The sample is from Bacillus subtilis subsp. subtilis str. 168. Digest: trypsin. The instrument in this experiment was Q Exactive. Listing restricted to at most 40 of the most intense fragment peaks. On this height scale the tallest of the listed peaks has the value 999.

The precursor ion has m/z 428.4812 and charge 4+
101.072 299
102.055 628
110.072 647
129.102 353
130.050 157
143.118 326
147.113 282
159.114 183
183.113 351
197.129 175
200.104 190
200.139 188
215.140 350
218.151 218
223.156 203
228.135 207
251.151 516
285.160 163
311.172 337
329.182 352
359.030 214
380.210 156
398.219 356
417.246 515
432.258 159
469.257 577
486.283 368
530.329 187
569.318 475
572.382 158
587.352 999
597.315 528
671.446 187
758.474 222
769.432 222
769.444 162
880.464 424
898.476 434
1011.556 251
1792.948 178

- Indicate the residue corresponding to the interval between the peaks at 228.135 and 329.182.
  Gap of 101.047 observed, consistent with residue mass 101.048 for threonine (T).

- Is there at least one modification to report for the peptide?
  Negative.

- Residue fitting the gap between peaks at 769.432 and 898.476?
  Peak-to-peak difference 129.044; matches glutamate (E), residue mass 129.043.

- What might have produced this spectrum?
  QVTLEELESIHERK [confident]

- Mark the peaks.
  - 101.072: a(1)
- 102.055: imm. E
- 110.072: imm. H
- 129.102: y(1)-H2O
- 147.113: y(1)
- 200.139: a(2)
- 228.135: b(2)
- 285.160: y(4)++
- 311.172: b(3)-H2O
- 329.182: b(3)
- 432.258: y(3)
- 569.318: y(4)
- 769.432: y(6)
- 880.464: y(7)-H2O
- 898.476: y(7)
- 1011.556: y(8)

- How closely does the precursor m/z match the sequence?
  Theoretical m/z 428.4810; mass error +0.5 ppm.